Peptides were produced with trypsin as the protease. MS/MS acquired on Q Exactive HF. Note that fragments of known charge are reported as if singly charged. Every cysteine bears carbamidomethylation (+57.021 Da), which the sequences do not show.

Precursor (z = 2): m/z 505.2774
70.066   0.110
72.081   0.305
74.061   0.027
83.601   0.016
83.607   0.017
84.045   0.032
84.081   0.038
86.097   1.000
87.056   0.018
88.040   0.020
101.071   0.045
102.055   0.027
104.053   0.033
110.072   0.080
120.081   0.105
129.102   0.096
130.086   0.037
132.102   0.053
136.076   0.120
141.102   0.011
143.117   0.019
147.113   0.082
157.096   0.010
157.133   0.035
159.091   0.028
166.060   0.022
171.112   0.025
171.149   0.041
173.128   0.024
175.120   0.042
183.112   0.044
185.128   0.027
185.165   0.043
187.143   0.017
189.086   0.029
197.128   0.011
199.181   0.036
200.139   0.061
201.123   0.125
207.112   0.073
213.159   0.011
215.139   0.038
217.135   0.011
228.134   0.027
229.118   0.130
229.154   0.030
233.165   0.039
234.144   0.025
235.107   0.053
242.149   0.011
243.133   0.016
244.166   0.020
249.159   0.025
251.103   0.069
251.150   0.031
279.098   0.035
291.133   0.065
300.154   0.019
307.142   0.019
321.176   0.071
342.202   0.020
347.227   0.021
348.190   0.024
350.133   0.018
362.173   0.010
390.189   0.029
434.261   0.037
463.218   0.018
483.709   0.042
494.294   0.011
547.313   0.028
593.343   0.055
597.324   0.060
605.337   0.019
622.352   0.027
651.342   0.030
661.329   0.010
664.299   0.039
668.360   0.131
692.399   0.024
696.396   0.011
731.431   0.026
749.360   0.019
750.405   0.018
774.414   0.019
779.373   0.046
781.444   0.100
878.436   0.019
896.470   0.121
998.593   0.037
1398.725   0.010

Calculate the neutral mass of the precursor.
From (m/z − 1.00728) × 2 we get 1008.540 Da.

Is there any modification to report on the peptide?
Nope.

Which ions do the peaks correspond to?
[(147.113, "y1+"), (234.144, "y2+"), (321.176, "y3+"), (434.261, "y4+"), (597.324, "y5+"), (668.360, "y6+"), (781.444, "y7+"), (896.470, "y8+"), (229.118, "b2+"), (342.202, "b3+"), (129.102, "y1-H2O+"), (130.086, "y1-NH3+"), (201.123, "a2+"), (157.133, "int IA-CO"), (185.128, "int IA"), (207.112, "int AY-CO"), (235.107, "int AY"), (300.154, "int DIA"), (348.190, "int IAY"), (463.218, "int DIAY"), (84.081, "imm. K-NH3"), (86.097, "imm. L/I"), (88.040, "imm. D"), (136.076, "imm. Y")]

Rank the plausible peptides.
IDIAYLSSK
Conf.: confident, 99%
Competing matches: none in contention

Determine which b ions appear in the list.
b2 and b3.

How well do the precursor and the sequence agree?
The deviation from the calculated m/z of 505.2819 is -8.8 ppm.

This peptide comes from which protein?
J domain-containing protein (AXX17_At2g04360, A0A178VXT9), residues 525 to 533; the same sequence is also encoded elsewhere (other genes: 10).